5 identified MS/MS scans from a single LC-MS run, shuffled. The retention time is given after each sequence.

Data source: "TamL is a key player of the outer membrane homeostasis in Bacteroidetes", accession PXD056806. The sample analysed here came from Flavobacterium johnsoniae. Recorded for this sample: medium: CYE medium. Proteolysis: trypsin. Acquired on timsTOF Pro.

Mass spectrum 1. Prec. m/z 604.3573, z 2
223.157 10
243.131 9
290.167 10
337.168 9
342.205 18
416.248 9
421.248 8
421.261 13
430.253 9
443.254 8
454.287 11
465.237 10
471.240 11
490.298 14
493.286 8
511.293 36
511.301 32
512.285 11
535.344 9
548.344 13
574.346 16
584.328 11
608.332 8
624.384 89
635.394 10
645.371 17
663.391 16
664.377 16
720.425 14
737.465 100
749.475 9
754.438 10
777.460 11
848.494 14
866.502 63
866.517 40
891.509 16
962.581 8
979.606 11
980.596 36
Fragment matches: 511.30 = y5, 624.38 = y6 +L, 737.47 = y7 +L, 866.52 = y8 +E, 979.61 = y9 +L, 490.30 = y9^2, 342.21 = b3 +DIL, 471.24 = b4 +E, 584.33 = b5 +L, 754.44 = b7 +LG, 891.51 = b8 +H, 848.49 = y8-H2O, 962.58 = y9-NH3, 443.25 = a4, 421.26 = int LLGH
ID: DILELLGHIGK
Reliability: 0.99
Recorded at 77.9 min

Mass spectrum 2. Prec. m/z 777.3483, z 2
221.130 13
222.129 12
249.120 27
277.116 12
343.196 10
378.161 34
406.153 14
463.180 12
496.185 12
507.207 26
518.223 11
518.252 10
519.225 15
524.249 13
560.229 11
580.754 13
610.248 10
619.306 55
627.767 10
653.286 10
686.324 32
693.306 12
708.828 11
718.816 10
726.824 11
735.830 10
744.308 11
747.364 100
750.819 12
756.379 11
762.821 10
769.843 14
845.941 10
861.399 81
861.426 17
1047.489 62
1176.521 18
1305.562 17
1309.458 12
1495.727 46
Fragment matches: 518.25 = y4, 619.31 = y5 +T, 747.36 = y6 +Q, 861.40 = y7 +N, 1047.49 = y8 +W, 524.25 = y8^2, 1176.52 = y9 +E, 1305.56 = y10 +E, 653.29 = y10^2, 726.82 = y11^2 +F, 249.12 = b2 +TF, 378.16 = b3 +E, 507.21 = b4 +E, 221.13 = a2, 277.12 = int FE
ID: TFEEWNQTDDLR
Reliability: 0.99
Recorded at 52.4 min

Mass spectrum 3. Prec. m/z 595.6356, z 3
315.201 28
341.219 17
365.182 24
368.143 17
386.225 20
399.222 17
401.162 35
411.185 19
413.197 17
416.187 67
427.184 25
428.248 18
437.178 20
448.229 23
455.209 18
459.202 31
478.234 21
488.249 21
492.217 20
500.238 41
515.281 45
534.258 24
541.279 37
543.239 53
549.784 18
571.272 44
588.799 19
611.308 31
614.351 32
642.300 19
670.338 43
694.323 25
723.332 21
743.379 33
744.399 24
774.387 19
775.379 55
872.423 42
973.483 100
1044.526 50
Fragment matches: 315.20 = y3 +APK, 515.28 = y5 +EA, 614.35 = y6 +V, 743.38 = y7 +E, 872.42 = y8 +E, 973.48 = y9 +T, 1044.53 = y10 +A, 341.22 = b4, 670.34 = b7 +EEA, 478.23 = y9-H2O^2, 399.22 = int VVAE, 401.16 = int AEEA
ID: AVVAEEAAATEEVEAAPK
Reliability: 0.99
Recorded at 48.2 min

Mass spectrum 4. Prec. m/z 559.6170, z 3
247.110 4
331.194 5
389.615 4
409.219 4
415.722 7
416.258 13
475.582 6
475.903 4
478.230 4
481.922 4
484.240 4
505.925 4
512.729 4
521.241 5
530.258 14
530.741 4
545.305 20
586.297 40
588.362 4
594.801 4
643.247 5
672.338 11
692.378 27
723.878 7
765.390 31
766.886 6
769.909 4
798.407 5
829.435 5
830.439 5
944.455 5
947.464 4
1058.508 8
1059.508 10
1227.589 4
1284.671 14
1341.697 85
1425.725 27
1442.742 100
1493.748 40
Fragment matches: 416.26 = y4, 545.31 = y5 +E, 692.38 = y6 +F, 829.44 = y7 +H, 944.46 = y8 +D, 1058.51 = y9 +N, 586.30 = y10^2 +L, 1284.67 = y11 +L, 1341.70 = y12 +G, 1442.74 = y13 +T, 765.39 = y14^2 +S, 521.24 = y9-NH3^2, 1425.73 = y13-NH3, 484.24 = b9-H2O^2, 1059.51 = y9+i
ID: FSTGLLNDHFELAGR
Reliability: 0.99
Recorded at 68.0 min

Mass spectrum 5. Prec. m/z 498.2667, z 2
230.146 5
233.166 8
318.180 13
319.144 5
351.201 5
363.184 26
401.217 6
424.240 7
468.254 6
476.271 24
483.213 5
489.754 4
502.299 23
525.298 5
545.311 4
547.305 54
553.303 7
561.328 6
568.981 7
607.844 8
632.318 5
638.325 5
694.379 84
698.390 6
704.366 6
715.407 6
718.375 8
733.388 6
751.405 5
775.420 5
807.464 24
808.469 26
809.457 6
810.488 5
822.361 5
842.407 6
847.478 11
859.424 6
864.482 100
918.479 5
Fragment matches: 363.18 = y3 +SEK, 476.27 = y4 +L, 547.31 = y5 +A, 694.38 = y6 +F, 807.46 = y7 +L, 864.48 = y8 +G, 424.24 = y8-NH3^2, 489.75 = p-NH3^2, 318.18 = int GLF
ID: MGLFALSEK
Reliability: 0.99
Recorded at 64.6 min